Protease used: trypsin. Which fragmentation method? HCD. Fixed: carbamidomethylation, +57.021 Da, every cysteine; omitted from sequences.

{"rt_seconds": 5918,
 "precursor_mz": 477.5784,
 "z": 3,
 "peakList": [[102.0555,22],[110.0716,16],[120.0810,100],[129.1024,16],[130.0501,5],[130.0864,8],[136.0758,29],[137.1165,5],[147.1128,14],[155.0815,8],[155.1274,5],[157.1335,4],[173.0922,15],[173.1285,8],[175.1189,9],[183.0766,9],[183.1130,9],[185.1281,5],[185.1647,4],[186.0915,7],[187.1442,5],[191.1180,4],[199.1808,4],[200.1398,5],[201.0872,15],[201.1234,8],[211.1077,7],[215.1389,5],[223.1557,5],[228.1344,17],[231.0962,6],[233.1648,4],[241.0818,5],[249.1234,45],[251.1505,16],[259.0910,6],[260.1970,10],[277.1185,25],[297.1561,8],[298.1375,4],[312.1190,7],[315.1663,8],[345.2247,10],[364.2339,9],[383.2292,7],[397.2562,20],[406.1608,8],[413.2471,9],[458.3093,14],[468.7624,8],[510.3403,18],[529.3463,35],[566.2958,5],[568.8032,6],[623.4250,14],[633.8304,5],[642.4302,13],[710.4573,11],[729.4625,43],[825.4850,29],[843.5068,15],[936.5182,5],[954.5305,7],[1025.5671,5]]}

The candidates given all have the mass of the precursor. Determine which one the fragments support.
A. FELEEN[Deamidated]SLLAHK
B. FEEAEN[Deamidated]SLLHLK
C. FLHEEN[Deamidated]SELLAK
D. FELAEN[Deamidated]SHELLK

Option B, FEEAEN[Deamidated]SLLHLK. The b and y ions that match come to 2 for A, 12 for B, 1 for C and 4 for D.

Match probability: 99%
Assigned peaks: 102.0555 [immonium E], 110.0716 [immonium H], 120.0810 [immonium F], 129.1024 [y1-H2O], 130.0864 [y1-NH3], 147.1128 [y1], 173.0922 [EA-CO internal], 173.1285 [SL-CO internal], 183.0766 [EA-H2O internal], 183.1130 [SL-H2O internal], 201.0872 [EA internal], 201.1234 [SL internal], 223.1557 [LH-CO internal], 231.0962 [EE-CO internal], 241.0818 [EE-H2O internal], 249.1234 [a2], 251.1505 [LH internal], 259.0910 [EE internal], 260.1970 [y2], 277.1185 [b2], 364.2339 [LLH internal], 397.2562 [y3], 406.1608 [b3], 413.2471 [y7++], 468.7624 [y8-H2O++], 510.3403 [y4], 568.8032 [y10-H2O++], 623.4250 [y5], 710.4573 [y6], 825.4850 [y7], 936.5182 [y8-H2O], 954.5305 [y8], 1025.5671 [y9]